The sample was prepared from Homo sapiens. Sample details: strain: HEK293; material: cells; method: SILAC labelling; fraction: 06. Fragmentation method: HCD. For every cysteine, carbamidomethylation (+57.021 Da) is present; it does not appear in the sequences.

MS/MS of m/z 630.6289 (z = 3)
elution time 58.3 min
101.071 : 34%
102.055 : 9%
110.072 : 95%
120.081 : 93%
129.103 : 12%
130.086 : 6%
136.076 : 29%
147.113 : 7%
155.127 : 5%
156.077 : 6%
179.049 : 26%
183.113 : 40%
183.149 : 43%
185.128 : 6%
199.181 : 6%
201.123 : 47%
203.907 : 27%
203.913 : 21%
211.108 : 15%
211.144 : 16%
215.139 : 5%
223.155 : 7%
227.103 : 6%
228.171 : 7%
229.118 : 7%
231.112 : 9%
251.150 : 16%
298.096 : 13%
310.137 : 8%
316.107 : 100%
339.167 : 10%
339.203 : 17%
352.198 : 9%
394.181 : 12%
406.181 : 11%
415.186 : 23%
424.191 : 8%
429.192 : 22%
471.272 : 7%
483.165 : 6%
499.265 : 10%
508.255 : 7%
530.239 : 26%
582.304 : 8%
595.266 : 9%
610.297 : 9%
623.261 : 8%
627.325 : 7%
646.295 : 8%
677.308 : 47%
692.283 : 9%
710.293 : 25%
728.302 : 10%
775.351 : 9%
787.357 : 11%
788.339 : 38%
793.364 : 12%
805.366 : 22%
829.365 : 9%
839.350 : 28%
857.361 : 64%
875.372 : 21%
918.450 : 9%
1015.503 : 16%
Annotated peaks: 179.049 -> y1 +C; 316.107 -> y2 +H; 429.192 -> y3 +L; 530.239 -> y4 +T; 677.308 -> y5 +F; 805.366 -> y6 +Q; 918.450 -> y7 +L; 1015.503 -> y8 +P; 508.255 -> y8 2+; 229.118 -> b2 +EV; 728.302 -> b6; 875.372 -> b7 +F; 298.096 -> y2-H2O; 787.357 -> y6-H2O; 788.339 -> y6-NH3; 394.181 -> y6-H2O 2+; 211.108 -> b2-H2O; 339.167 -> b3-H2O; 623.261 -> b5-H2O; 710.293 -> b6-H2O; 857.361 -> b7-H2O; 102.055 -> a1; 201.123 -> a2; 183.149 -> internal PL-CO; 211.144 -> internal PL; 215.139 -> internal TL; 223.155 -> internal LH-CO; 251.150 -> internal LH; 339.203 -> internal PLQ; 352.198 -> internal TLH; 499.265 -> internal FTLH; 101.071 -> imm. Q; 110.072 -> imm. H; 120.081 -> imm. F
Top candidate: EVQM(+15.99)HSFPLQFTLHC
P(correct): 99%
Modifications: oxidation on M4; Elemental formula: C84H124N22O24S2; Intensity explained: 72%; Bond coverage: 10 of 14